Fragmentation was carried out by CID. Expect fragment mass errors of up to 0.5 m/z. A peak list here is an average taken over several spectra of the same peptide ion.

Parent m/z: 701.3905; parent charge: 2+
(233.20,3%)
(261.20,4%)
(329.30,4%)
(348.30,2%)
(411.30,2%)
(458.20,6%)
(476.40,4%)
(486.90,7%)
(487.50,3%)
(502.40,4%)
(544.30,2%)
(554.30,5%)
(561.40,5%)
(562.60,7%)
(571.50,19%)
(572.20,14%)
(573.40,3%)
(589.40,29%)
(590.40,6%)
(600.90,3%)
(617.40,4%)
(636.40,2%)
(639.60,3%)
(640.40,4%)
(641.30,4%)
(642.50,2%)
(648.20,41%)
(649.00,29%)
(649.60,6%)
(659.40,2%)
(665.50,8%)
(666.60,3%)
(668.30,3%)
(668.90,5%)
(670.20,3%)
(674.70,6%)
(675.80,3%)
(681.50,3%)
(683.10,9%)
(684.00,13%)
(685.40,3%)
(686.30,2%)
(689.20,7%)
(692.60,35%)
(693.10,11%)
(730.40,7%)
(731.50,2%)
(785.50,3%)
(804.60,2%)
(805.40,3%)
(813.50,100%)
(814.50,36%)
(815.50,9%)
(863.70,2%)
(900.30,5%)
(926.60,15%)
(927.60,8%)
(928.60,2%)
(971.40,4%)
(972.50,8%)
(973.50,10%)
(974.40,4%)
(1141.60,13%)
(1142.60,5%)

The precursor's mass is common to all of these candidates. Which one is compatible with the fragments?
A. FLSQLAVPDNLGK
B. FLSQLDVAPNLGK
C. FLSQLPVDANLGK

Pick C, FLSQLPVDANLGK. b and y ions matched in the spectrum: 9 for A, 9 for B and 14 for C.

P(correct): 99%
Explained peaks: 233.20 [a2]; 261.20 [b2]; 348.30 [b3]; 458.20 [b4-H2O]; 476.40 [b4]; 502.40 [y5]; 561.40 [a5]; 571.50 [b5-H2O or y11 2+]; 572.20 [b5-NH3]; 589.40 [b5]; 590.40 [b5 isotope]; 617.40 [y6]; 692.60 [precursor-H2O 2+]; 785.50 [b7]; 813.50 [y8]; 814.50 [y8 isotope]; 926.60 [y9]; 927.60 [y9 isotope]; 1141.60 [y11]; 1142.60 [y11 isotope]